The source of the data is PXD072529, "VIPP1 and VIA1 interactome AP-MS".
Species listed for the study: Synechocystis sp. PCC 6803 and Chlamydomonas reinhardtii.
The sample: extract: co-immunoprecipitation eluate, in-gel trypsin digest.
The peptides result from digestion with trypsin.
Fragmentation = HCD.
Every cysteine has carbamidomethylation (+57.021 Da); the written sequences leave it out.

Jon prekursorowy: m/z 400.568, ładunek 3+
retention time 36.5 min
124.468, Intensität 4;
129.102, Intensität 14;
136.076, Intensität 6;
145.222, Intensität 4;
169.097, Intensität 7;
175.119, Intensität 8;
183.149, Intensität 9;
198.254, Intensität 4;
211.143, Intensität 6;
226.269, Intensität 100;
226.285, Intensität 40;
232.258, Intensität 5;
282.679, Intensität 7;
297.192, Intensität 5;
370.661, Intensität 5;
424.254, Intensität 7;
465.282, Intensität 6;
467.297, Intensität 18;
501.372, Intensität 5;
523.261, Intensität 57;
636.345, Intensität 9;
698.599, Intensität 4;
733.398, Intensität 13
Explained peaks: 523.26: y5, 467.30: b5, 733.40: y7, 636.35: y6, 175.12: y1, 282.68: b6++, 136.08: immonium Y, 297.19: b3
Proposed peptide: AKPAVPIGGAYR (90%)
Chemical formula: C55H90N16O14
Calculated mass: 1198.6822 Da
Matched intensity: 36%
Source protein: Glucose-1-phosphate adenylyltransferase (CHLRE_13g567950v5, A0A2K3CZF3)
Protein's organism: Chlamydomonas reinhardtii
Precursor neutral mass: 1198.682 Da